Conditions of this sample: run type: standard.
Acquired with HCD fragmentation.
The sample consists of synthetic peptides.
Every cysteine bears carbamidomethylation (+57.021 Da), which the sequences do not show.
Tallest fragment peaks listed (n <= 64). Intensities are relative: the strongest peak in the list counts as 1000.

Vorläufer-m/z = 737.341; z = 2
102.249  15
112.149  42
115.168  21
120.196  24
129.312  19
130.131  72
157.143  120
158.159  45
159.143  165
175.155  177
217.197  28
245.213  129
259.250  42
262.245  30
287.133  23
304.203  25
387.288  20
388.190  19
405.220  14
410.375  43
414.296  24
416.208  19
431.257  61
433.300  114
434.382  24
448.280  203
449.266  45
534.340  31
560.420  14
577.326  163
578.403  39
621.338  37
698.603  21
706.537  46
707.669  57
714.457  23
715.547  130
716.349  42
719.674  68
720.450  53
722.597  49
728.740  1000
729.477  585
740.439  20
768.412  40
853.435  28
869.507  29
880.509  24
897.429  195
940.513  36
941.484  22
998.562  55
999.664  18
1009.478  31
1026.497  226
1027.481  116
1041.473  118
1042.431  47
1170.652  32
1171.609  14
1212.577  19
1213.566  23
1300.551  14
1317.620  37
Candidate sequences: {"RFETSFEEWSR": 0.60}
Observed mass: 1472.667 Da
Peaks accounted for:
- y8, 1041.473
- y10-NH3, 1300.551
- a3, 405.220